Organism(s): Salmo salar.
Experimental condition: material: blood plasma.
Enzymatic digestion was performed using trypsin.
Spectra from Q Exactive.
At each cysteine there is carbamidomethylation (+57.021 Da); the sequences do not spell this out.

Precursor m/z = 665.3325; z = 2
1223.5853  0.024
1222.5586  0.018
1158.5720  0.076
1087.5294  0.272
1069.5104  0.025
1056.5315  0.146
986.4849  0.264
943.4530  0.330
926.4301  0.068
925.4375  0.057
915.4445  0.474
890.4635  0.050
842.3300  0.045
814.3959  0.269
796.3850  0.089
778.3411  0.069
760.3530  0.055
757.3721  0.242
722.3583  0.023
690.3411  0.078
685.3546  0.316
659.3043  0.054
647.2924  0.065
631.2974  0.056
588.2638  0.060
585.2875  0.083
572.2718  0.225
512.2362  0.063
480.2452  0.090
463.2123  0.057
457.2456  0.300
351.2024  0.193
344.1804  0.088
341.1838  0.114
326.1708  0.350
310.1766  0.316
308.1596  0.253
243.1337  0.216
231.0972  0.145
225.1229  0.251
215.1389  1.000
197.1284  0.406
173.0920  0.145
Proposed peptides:
- ELTATELDFYK: 99%
Calculated mass: 1328.6500 Da | Precursor error: +0.3 ppm | Bond coverage: 8 of 10 | Neutral mass: 1328.650 Da | Order not shown by the fragments: E1-L2, Y10-K11
Fragment annotation: 310.1766 y2 | 457.2456 y3 | 572.2718 y4 | 685.3546 y5 | 814.3959 y6 | 915.4445 y7 | 986.4849 y8 | 1087.5294 y9 | 243.1337 b2 | 344.1804 b3 | 796.3850 y6-H2O | 1069.5104 y9-H2O | 225.1229 b2-H2O | 326.1708 b3-H2O | 215.1389 a2 | 173.0920 internal TA | 231.0972 internal TE